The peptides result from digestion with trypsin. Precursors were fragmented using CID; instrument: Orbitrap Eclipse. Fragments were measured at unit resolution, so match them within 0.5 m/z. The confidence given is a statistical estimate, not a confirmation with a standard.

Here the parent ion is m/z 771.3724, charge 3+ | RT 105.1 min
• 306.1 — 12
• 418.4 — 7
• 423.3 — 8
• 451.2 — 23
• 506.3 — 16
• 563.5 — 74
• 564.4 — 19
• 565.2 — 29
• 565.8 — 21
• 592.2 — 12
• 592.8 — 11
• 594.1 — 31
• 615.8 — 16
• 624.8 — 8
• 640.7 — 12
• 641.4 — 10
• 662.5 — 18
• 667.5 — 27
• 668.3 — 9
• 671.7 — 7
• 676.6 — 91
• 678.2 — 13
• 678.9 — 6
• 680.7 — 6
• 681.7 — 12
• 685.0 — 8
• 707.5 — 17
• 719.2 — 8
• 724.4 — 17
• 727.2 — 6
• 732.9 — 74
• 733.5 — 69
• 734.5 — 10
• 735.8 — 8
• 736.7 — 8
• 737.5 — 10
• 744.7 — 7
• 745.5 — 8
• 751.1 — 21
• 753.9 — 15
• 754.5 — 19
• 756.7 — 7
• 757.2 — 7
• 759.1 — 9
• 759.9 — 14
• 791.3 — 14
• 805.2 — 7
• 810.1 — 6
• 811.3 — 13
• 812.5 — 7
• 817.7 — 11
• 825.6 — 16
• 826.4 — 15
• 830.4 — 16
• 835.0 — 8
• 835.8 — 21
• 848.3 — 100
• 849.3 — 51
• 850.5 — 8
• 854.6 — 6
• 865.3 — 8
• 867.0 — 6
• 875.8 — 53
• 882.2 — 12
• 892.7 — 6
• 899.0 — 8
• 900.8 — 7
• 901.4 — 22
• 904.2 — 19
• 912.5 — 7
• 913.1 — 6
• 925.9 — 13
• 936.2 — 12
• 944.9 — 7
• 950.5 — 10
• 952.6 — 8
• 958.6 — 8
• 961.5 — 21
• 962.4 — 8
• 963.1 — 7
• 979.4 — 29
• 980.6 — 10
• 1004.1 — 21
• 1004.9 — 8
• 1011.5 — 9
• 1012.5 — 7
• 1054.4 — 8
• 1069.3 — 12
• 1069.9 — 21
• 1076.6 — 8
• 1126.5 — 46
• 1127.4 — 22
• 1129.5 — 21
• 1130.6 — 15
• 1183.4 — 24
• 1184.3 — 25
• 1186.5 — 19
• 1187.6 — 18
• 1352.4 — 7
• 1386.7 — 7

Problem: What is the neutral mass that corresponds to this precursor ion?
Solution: 2311.095 Da. Working: subtract the proton mass 1.00728 from the m/z, then multiply by 3.

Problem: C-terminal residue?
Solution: Arginine, written R.

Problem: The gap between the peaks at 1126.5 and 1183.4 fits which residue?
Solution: Difference 56.9, in line with glycine (G) (residue mass 57.0).

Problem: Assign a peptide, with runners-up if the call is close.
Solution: [TMTpro]-LGDDC[Carbamidomethyl]NFGPALGEVGEAMR [0.99]

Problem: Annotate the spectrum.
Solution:
y8: 848.3
b10²⁺: 676.6
b11²⁺: 732.9
b14²⁺: 875.8
y8+i: 849.3
b7: 1126.5
y12²⁺: 594.1
y11²⁺: 565.2
b6: 979.4
y13²⁺ or b10-H2O²⁺: 667.5
b8: 1183.4
b7+i: 1127.4
y11: 1129.5
b18²⁺: 1069.9
y9: 961.5
b17²⁺: 1004.1
y12: 1186.5
y14²⁺: 724.4
y4: 506.3
y11+i: 1130.6
y7: 791.3
y2: 306.1
b9²⁺: 640.7
b5: 865.3

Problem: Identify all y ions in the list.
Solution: y2, y4, y7, y8, y9, y11, y12 and y14.

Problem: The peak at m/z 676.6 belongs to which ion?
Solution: The ion b10²⁺ accounts for m/z 676.6: the first 10 residues (LGDDCNFGPA), charge 2+.